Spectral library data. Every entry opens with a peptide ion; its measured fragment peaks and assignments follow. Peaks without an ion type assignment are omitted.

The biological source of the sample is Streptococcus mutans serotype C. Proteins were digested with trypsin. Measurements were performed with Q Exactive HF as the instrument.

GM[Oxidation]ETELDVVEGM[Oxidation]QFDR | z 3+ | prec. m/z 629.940
175.118 | 42 y1
205.063 | 13 b2
437.215 | 19 y3
565.271 | 18 y4
705.323 | 66 y6-CH4SO
769.326 | 58 y6
792.306 | 13 b7
834.366 | 100 y7-CH4SO
898.362 | 59 y7
933.442 | 18 y8-CH4SO
997.435 | 18 y8
Estimated confidence: 99%

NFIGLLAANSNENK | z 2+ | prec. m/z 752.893
120.081 | 41 imm. F
129.102 | 68 y1-H2O
130.086 | 49 y1-NH3
147.113 | 75 y1
234.124 | 100 a2
261.156 | 14 y2
262.118 | 64 b2
358.174 | 13 b3-NH3
375.202 | 17 b3
705.319 | 20 y6
776.357 | 42 y7
847.384 | 72 y8
1130.566 | 59 y11
Estimated confidence: 99%

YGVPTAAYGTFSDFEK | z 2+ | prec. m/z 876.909
129.102 | 11 y1-H2O
130.086 | 6 y1-NH3
136.075 | 31 imm. Y
147.113 | 11 y1
155.081 | 4 int TA-H2O
171.112 | 38 int PT-CO
173.092 | 7 int TA
181.097 | 37 int PT-H2O
193.097 | 9 a2
199.107 | 36 int PT
221.091 | 67 b2
235.107 | 2 int AY
244.129 | 5 int TAA
252.133 | 40 int PTA-H2O
258.144 | 7 y2-H2O
270.144 | 41 int PTA
276.155 | 8 y2
292.164 | 4 a3
306.144 | 2 int AAY
320.159 | 9 b3
341.181 | 41 int PTAA
350.132 | 4 int FSD
423.222 | 24 y3
504.242 | 11 int PTAAY
538.246 | 17 y4
625.282 | 33 y5
708.326 | 4 y13-H2O(2+)
717.332 | 20 y13(2+)
772.346 | 28 y6
873.394 | 21 y7
912.410 | 8 y8-H2O
930.418 | 100 y8
1075.476 | 8 y9-H2O
1093.480 | 86 y9
1146.500 | 6 y10-H2O
1164.519 | 66 y10
1235.552 | 72 y11
1318.584 | 6 y12-H2O
1336.603 | 38 y12
1415.639 | 10 y13-H2O
1433.654 | 64 y13
Estimated confidence: 99%

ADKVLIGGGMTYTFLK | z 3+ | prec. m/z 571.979
120.081 | 38 imm. F
129.102 | 85 y1-H2O
130.086 | 27 y1-NH3
136.076 | 50 imm. Y
147.112 | 51 y1
171.112 | 6 int IG
221.128 | 8 int TF-CO
237.122 | 28 int TY-CO
244.128 | 7 int DK
247.107 | 6 int TY-H2O
249.123 | 11 int TF
260.197 | 26 y2
265.116 | 7 int TY
297.155 | 6 b3-H2O
315.166 | 11 b3
348.154 | 11 int TYT-H2O
366.165 | 20 int TYT
396.223 | 21 b4-H2O
407.264 | 29 y3
414.236 | 39 b4
499.325 | 20 a5
508.312 | 65 y4
527.320 | 54 b5
640.396 | 7 b6
653.358 | 7 y5-H2O
671.377 | 69 y5
772.421 | 100 y6
794.427 | 7 b9-NH3
811.457 | 24 b9
903.448 | 10 y7
1017.493 | 7 y9
1056.511 | 11 y10-H2O
1074.519 | 26 y10
Estimated confidence: 99%